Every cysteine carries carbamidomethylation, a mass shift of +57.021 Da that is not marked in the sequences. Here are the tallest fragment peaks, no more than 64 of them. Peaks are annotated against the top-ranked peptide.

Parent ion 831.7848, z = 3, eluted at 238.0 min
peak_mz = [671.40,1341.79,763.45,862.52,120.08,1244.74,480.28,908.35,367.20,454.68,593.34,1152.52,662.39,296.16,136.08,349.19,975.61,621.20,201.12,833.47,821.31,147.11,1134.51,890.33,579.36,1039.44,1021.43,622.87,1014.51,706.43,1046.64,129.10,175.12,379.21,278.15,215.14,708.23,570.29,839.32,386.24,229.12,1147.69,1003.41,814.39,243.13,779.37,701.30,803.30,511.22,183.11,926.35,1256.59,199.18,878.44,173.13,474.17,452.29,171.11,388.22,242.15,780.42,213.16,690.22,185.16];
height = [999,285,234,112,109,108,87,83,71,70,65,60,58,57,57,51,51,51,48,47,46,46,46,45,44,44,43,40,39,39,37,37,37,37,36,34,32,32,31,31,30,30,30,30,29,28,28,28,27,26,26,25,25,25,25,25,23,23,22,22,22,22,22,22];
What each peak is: imm(F) 120.08; internal GL 171.11; internal SL-CO 173.13; y1 175.12; internal SL-H2O 183.11; internal LV-CO 185.16; internal SL 201.12; internal LV 213.16; internal IT 215.14; internal PPT-H2O 278.15; internal PPT 296.16; internal PPTA 367.20; y3 379.21; b4-H2O 474.17; y5 593.34; b5-H2O 621.20; y12++ 622.87; y13-H2O++ 662.39; y13++ 671.40; y6 706.43; b6-H2O 708.23; y7 763.45; b7-H2O 821.31; b7 839.32; y8 862.52; b8-H2O 908.35; b8 926.35; y9 975.61; b9-H2O 1021.43; b9 1039.44; y10 1046.64; b10-H2O 1134.51; y11 1147.69; b10 1152.52; y12 1244.74; y13 1341.79
Best candidate: ESM[+15.9949]QM[+15.9949]SLSLLPPTALVGLITFGR
How sure: highly likely
Modified residues: oxidation on M3 and oxidation on M5; Chemical formula: C110H185N27O34S2; Mass error: +12.3 ppm; Matched intensity: 75%; Bonds covered: 14 of 22; Species: Homo sapiens; Residues whose order the peaks leave open: E1-L7, I19-T20, F21-G22

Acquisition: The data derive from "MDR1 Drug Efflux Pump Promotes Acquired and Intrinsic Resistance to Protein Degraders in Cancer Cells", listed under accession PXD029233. The sample was obtained from Homo sapiens. Sample conditions: strain: SUM159; material: cancer cells; resistance: MZ1-resistant; extract: total proteome. The enzyme used for digestion was trypsin. Fragmentation by HCD.